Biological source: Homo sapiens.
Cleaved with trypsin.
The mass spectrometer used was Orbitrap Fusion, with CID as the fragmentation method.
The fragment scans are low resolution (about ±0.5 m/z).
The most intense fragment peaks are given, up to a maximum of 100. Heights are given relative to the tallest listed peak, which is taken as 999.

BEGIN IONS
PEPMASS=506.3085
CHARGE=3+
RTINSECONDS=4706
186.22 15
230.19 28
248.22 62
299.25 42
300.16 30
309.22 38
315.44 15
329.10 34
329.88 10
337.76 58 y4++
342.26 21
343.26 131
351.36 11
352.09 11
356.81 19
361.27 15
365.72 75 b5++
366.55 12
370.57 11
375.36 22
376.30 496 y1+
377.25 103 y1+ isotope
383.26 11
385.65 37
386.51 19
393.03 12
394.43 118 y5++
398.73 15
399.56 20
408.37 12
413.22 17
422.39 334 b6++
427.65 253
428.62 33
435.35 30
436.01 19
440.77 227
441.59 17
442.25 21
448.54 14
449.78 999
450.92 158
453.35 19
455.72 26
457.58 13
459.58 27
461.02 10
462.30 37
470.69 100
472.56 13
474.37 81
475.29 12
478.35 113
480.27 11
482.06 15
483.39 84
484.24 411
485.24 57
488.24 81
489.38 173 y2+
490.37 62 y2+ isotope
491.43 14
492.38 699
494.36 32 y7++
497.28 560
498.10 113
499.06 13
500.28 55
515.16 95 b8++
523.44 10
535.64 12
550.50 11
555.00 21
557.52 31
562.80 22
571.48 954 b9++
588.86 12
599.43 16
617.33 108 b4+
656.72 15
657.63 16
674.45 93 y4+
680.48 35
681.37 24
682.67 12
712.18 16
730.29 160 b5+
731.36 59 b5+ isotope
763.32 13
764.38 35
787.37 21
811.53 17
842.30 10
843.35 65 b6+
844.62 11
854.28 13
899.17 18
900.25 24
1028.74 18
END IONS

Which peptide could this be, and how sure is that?
  [TMT6plex]-GENSILGQLK[TMT6plex]: firm

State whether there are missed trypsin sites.
No site was missed.

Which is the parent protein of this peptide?
Phospholipase D1 (PLD1, Q13393), residues 853 to 862.

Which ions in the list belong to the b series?
b4, b5, b6, b8 and b9.